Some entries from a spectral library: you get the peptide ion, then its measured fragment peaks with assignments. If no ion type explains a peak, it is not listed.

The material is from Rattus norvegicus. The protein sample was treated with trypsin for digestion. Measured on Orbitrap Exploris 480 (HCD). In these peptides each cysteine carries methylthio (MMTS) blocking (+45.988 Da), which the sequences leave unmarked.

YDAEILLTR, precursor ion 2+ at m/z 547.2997
<pre>
1) (136.076 | 100) <imm. Y>
2) (175.119 | 14) <y1>
3) (251.102 | 18) <a2>
4) (276.166 | 10) <y2>
5) (279.095 | 41) <b2>
6) (350.135 | 12) <b3>
7) (389.254 | 13) <y3>
8) (479.176 | 8) <b4>
9) (502.335 | 35) <y4>
10) (615.419 | 39) <y5>
11) (744.461 | 29) <y6>
12) (815.497 | 62) <y7>
13) (930.525 | 39) <y8>
</pre>
Est. probability: 0.99

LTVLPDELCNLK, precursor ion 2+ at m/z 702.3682
<pre>
1) (129.102 | 6) <y1-H2O>
2) (147.113 | 9) <y1>
3) (185.165 | 13) <internal VL-CO>
4) (187.144 | 15) <a2>
5) (197.128 | 22) <b2-H2O>
6) (213.160 | 7) <internal VL>
7) (215.139 | 21) <b2>
8) (296.197 | 64) <b3-H2O>
9) (314.207 | 16) <b3>
10) (399.296 | 6) <a4>
11) (427.289 | 3) <b4>
12) (455.212 | 4) <internal LPDE>
13) (489.225 | 21) <y8++>
14) (523.237 | 5) <y4>
15) (545.766 | 5) <y9++>
16) (636.322 | 5) <y5>
17) (765.364 | 8) <y6>
18) (880.394 | 6) <y7>
19) (960.412 | 4) <y8-NH3>
20) (977.443 | 100) <y8>
21) (1090.528 | 18) <y9>
22) (1189.587 | 11) <y10>
</pre>
Est. probability: 0.99

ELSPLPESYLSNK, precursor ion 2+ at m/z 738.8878
<pre>
1) (129.103 | 7) <y1-H2O>
2) (147.113 | 6) <y1>
3) (157.097 | 3) <internal SP-CO>
4) (183.149 | 33) <internal PL-CO>
5) (185.092 | 10) <internal SP>
6) (201.123 | 5) <internal LS>
7) (211.144 | 19) <internal PL>
8) (215.139 | 26) <a2>
9) (225.123 | 7) <b2-H2O>
10) (243.133 | 17) <b2>
11) (280.167 | 4) <internal LSP-H2O>
12) (298.176 | 7) <internal LSP>
13) (312.155 | 11) <b3-H2O>
14) (330.165 | 6) <b3>
15) (348.188 | 6) <y3>
16) (356.191 | 5) <y6++>
17) (409.208 | 8) <b4-H2O>
18) (469.234 | 25) <y8++>
19) (525.780 | 4) <y9++>
20) (574.304 | 10) <y10++>
21) (617.820 | 12) <y11++>
22) (711.370 | 9) <y6>
23) (937.462 | 100) <y8>
24) (1050.543 | 7) <y9>
25) (1147.599 | 34) <y10>
26) (1234.631 | 15) <y11>
</pre>
Est. probability: 0.99

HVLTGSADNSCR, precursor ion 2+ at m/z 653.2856
<pre>
1) (110.071 | 42) <imm. H>
2) (175.118 | 3) <y1>
3) (185.164 | 2) <internal VL-CO>
4) (209.139 | 71) <a2>
5) (213.160 | 1) <internal VL>
6) (237.134 | 60) <b2>
7) (332.208 | 17) <b3-H2O>
8) (350.218 | 8) <b3>
9) (433.256 | 3) <b4-H2O>
10) (451.266 | 1) <b4>
11) (508.287 | 1) <b5>
12) (525.190 | 11) <y4>
13) (575.748 | 1) <y11-H2O++>
14) (640.220 | 1) <y5>
15) (644.280 | 7) <parent-H2O++>
16) (711.257 | 3) <y6>
17) (763.378 | 2) <b8-H2O>
18) (781.376 | 1) <b8>
19) (798.290 | 3) <y7>
20) (855.308 | 15) <y8>
21) (939.338 | 1) <y9-NH3>
22) (956.355 | 32) <y9>
23) (1051.430 | 4) <y10-H2O>
24) (1052.419 | 3) <y10-NH3>
25) (1069.440 | 100) <y10>
26) (1168.510 | 20) <y11>
</pre>
Est. probability: 0.99